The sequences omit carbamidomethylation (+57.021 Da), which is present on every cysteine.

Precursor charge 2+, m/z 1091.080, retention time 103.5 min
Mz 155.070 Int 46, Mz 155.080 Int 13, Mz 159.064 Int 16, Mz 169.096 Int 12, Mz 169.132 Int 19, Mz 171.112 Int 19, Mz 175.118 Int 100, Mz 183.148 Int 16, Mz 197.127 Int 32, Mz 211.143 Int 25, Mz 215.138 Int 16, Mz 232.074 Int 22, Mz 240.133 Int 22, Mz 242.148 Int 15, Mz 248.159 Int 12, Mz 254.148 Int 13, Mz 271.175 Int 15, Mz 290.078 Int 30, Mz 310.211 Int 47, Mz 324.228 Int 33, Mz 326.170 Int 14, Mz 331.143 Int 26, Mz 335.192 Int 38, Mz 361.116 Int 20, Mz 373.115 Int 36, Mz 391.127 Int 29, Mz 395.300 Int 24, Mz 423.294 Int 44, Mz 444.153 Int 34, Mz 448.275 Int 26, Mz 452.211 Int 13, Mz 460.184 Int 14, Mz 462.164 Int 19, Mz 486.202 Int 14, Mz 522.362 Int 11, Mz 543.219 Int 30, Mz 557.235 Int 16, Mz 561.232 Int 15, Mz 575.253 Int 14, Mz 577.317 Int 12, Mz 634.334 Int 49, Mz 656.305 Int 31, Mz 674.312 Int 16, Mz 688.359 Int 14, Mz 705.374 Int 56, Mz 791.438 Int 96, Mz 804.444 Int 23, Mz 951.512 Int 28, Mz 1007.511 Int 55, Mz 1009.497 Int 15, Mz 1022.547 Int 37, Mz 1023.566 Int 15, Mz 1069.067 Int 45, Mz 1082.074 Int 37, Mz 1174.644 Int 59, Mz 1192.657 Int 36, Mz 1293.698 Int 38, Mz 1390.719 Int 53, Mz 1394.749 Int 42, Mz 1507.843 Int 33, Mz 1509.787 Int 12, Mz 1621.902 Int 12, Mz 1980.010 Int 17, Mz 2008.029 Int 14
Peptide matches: {"VACETILTTGIAFVAGEISTK": "90%"}
Monoisotopic mass: 2180.1399 Da
Matched intensity: 44%
Protein's organism: Nitrospira moscoviensis
Observed mass: 2180.145 Da
Residues the ladder does not order: V1-A2, G10-I11, T20-K21
Assignments:
248.16	y2
335.19	y3
448.28	y4
577.32	y5
634.33	y6
705.37	y7
804.44	y8
951.51	y9
1022.55	y10
1192.66	y12
1293.70	y13
1394.75	y14
1507.84	y15
171.11	b2
331.14	b3
460.18	b4
561.23	b5
674.31	b6
1174.64	y12-H2O
543.22	b5-H2O
656.31	b6-H2O
1082.07	parent-H2O 2+
242.15	internal GIA
361.12	internal ACE
373.12	internal CET-H2O
391.13	internal CET
462.16	internal ACET

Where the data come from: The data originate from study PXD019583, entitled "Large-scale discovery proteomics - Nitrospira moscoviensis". The sample was sourced from Nitrospira moscoviensis. Sample details: run type: fraction series; strain: M-1; genome: NZ_CP011801.1; material: cells; medium: NOB mineral salts medium with nitrite; setting: membrane bioreactor, steady state; extract: soluble protein fraction, high pH reversed-phase fractionated; fraction: high pH fraction 8. The protease here was trypsin. Instrument | Q Exactive.